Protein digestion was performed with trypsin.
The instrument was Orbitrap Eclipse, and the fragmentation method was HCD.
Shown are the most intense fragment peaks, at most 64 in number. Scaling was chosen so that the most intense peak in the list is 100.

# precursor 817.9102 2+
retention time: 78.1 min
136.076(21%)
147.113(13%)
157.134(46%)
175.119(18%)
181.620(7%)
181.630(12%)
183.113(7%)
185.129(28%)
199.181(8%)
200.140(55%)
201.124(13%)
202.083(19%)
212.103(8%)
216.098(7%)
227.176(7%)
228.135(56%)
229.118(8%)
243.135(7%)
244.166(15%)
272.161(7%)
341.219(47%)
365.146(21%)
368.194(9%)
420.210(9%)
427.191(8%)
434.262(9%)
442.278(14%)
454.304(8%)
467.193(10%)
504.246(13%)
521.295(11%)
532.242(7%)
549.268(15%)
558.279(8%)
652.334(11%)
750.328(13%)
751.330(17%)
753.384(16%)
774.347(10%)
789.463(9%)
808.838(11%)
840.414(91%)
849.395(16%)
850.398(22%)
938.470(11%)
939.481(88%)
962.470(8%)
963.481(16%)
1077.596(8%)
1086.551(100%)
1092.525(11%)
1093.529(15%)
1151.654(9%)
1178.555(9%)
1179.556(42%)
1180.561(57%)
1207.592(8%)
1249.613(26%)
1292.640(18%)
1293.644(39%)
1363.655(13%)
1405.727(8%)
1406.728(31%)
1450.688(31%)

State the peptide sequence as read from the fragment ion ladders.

With a charge of 2+, the precursor at m/z 817.9102 amounts to 1633.806 Da as a neutral molecule.

y ladder from the C-terminus, baseline water + proton = 19.018:
y1 147.113: +128.095 = K
y 434.262: +287.149 = possibly M + R
y 521.295: +87.033 = S
y 652.334: +131.039 = M
y 753.384: +101.050 = T
y 840.414: +87.030 = S
y 939.481: +99.067 = V
y 1086.551: +147.070 = F
y 1249.613: +163.062 = Y
y 1363.655: +114.042 = N
y 1450.688: +87.033 = S
Interval from the last y ion to the full peptide (MH+): 184.13 = possibly A + L/I

b ions read from the N-terminal end; the starting point is a proton (1.007):
b2 185.129: +184.122 = possibly A + L/I
b3 272.161: +87.032 = S
b5 549.268: +277.107 = possibly N + Y

What the steps support is [gap 184.122]SNYFVSTMS[gap 287.149]K; they leave the rest open.

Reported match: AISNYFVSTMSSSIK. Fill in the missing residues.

Gap 184.122 -> AI (184.121)
Gap 287.149 -> SSI (287.148)
The whole peptide comes to 1633.802 Da, against 1633.806 measured.

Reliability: 0.99
Assigned peaks:
| m/z | ion |
|---|---|
| 147.113 | y1 |
| 434.262 | y4 |
| 521.295 | y5 |
| 652.334 | y6 |
| 753.384 | y7 |
| 840.414 | y8 |
| 939.481 | y9 |
| 1086.551 | y10 |
| 1249.613 | y11 |
| 1363.655 | y12 |
| 1450.688 | y13 |
| 185.129 | b2 |
| 272.161 | b3 |
| 549.268 | b5 |
| 368.194 | b4-H2O |
| 532.242 | b5-NH3 |
| 157.134 | a2 |
| 244.166 | a3 |
| 183.113 | internal IS-H2O |
| 201.124 | internal IS |
| 202.083 | internal SN |
| 365.146 | internal SNY |
| 136.076 | Y immonium |
Likely interfering peptide: NILLSEIVNTDSGEK, charge 2, m/z 816.43; its peaks: b2 228.135, b3 341.219, y4 420.210, b4 454.304, y7 750.328, y8 849.395, y11 1178.555